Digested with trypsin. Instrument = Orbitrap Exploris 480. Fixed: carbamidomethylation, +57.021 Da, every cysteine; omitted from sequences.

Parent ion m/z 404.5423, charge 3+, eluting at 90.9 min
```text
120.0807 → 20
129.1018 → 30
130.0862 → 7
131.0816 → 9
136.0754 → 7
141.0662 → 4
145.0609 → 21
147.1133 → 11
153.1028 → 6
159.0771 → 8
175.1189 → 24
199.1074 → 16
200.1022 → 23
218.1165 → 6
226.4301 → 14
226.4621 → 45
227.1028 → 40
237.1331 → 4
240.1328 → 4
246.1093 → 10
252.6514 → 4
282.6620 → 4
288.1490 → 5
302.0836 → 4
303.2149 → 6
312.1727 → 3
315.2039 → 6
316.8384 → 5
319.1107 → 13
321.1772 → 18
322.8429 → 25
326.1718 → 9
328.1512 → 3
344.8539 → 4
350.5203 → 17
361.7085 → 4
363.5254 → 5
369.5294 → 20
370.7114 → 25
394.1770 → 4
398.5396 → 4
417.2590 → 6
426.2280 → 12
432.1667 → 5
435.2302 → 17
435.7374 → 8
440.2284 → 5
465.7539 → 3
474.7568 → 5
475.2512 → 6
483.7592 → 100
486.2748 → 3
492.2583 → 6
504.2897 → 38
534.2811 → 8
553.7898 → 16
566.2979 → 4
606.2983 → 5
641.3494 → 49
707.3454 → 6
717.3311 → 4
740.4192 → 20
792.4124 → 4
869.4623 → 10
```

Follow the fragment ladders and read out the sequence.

The precursor m/z of 404.5423 at charge 3+ translates to a neutral mass of 1210.605 Da.

y ladder (C-terminus first), start = water + proton (19.018):
y1 175.1189: +156.1011 = R
y2 303.2149: +128.0960 = K
y3 417.2590: +114.0441 = N
y4 504.2897: +87.0307 = S
y5 641.3494: +137.0597 = H
y6 740.4192: +99.0698 = V
y7 869.4623: +129.0431 = E
Last y ion to whole peptide (MH+): 342.15 = an open gap

b series, reading in from the N-terminus, initial value a proton (1.007):
b2 145.0609: +144.0536 = a gap, perhaps G + S
b3 246.1093: +101.0484 = T

Across the two ladders, b 246.1093 to the complement of y 869.4623: 97.05 = P

Combined: {144.0536}TPEVHSNKR. These steps give only the mass of each gap.

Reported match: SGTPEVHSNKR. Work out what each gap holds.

SG weighs 144.053, for the gap of 144.0536.
Whole peptide: calculated 1210.605 Da, measured 1210.605.

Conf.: firm
Explained peaks: 131.0816 int GT-CO; 141.0662 int GT-H2O; 145.0609 b2; 159.0771 int GT; 175.1189 y1; 199.1074 int TP; 218.1165 a3; 227.1028 int PE; 237.1331 int VH; 246.1093 b3; 252.6514 y4++; 303.2149 y2; 312.1727 y5-H2O++; 321.1772 y5++; 322.8429 y8+++; 326.1718 int PEV; 328.1512 int TPE; 361.7085 y6-H2O++; 370.7114 y6++; 398.5396 parent-H2O+++; 417.2590 y3; 426.2280 y7-H2O++; 435.2302 y7++; 474.7568 y8-H2O++; 475.2512 y8-NH3++; 483.7592 y8++; 486.2748 y4-H2O; 504.2897 y4; 534.2811 y9++; 553.7898 y10-H2O++; 641.3494 y5; 740.4192 y6; 869.4623 y7